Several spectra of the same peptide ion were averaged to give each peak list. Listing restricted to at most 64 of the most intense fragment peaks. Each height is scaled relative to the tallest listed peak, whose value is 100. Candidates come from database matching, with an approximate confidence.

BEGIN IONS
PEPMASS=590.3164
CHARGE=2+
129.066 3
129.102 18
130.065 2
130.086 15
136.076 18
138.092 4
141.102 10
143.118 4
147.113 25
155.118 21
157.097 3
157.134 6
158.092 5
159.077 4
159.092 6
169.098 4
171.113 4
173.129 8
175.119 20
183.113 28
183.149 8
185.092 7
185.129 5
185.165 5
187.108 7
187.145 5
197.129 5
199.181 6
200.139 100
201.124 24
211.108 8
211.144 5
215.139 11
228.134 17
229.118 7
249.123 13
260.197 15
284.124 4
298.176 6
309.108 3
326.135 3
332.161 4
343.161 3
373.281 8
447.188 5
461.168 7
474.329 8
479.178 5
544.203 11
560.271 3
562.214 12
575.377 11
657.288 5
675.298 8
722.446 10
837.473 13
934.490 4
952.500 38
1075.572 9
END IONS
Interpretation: NLDDFTTLLK
P(correct): 0.99
Mods: none; Calculated monoisotopic mass: 1178.6183 Da; Matched intensity: 58%; From protein: Aldehyde reductase YahK (yahK, P75691); Residues: 250-259; Species: Escherichia coli
Assigned peaks: 129.102: y1-H2O, 130.086: y1-NH3, 147.113: y1, 187.145: int TL-CO, 197.129: int TL-H2O, 200.139: a2, 201.124: int LD-CO, 211.108: b2-NH3, 215.139: int TL, 228.134: b2, 229.118: int LD, 249.123: int FT, 260.197: y2, 326.135: b3-NH3, 343.161: b3, 373.281: y3, 474.329: y4, 479.178: int DDFT, 575.377: y5, 722.446: y6, 837.473: y7, 934.490: y8-H2O, 952.500: y8

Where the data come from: This one is from Escherichia coli. Dissociation method: HCD.